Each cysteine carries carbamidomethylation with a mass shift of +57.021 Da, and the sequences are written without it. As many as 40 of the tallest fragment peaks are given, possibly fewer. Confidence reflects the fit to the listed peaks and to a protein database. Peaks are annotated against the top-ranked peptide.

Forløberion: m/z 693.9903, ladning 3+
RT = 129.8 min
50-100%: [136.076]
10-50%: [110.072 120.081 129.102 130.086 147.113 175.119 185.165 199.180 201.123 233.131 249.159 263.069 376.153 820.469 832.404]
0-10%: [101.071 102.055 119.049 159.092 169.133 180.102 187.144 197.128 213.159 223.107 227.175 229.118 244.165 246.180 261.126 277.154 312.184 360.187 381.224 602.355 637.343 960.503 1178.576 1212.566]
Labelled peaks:
mz,ion
136.076,Y immonium
129.102,y1-H2O
249.159,a2
147.113,y1
376.153,int(LM[Oxidation]D)
233.131,int(LM[Oxidation]-CO)
130.086,y1-NH3
201.123,int(LS)
832.404,y7
263.069,int(M[Oxidation]D)
261.126,int(LM[Oxidation])
960.503,y8
229.118,int(DL)
602.355,y5
277.154,b2
1178.576,y10
102.055,E immonium
246.180,y2
Candidate: YLM[Oxidation]DLSYSMKDDLENVK (more likely than not, 80%); else YLMDLSYSM[Oxidation]KDDLENVK (less likely, 5%)
The doubt is over which residue is modified.
Species: Homo sapiens; Observed mass: 2078.949 Da

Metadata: The analysed material came from Homo sapiens. Recorded for this sample: material: primary fibroblasts; treatment: interleukin 1-beta; extract: cytoplasmic fraction; method: Q Exactive, data-dependent, label-free. Dissociation method: HCD.